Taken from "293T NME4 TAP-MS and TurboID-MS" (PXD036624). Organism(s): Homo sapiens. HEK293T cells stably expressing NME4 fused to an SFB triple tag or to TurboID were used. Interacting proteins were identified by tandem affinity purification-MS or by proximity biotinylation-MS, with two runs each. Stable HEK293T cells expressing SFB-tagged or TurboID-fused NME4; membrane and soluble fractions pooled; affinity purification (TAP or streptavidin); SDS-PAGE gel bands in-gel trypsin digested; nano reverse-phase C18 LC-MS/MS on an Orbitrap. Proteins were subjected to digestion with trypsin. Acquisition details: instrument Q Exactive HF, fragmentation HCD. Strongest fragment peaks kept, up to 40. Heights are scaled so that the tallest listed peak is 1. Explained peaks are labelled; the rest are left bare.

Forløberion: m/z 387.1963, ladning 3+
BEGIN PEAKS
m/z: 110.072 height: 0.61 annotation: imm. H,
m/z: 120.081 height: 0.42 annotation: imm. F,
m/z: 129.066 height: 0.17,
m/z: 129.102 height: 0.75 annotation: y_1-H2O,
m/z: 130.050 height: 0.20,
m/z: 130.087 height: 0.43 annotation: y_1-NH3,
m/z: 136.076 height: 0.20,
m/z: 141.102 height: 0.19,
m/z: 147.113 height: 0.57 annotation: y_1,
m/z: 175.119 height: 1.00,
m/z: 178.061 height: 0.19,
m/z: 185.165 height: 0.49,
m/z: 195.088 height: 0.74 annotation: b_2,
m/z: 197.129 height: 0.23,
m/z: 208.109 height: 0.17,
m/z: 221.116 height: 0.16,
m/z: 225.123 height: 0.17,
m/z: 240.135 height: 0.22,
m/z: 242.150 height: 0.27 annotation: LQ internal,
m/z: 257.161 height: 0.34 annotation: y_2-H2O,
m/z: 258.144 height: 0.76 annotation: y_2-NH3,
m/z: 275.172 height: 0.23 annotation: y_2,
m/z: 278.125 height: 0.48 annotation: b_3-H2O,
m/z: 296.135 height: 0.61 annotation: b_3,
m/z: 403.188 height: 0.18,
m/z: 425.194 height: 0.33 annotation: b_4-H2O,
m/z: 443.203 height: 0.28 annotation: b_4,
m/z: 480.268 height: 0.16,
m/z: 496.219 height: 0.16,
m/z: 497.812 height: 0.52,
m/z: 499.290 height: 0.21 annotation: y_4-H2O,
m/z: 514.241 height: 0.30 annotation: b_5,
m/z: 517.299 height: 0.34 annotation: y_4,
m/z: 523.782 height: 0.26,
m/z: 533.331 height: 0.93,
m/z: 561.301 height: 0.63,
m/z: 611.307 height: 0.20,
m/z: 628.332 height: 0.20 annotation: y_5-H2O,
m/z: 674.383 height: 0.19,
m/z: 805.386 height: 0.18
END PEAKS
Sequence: GHTFAEELQK, almost certain, 99%
Mods: none
Elemental formula: C51H78N14O17
Share of listed intensity explained: 54%
Organism: Homo sapiens
Neutral mass: 1158.567 Da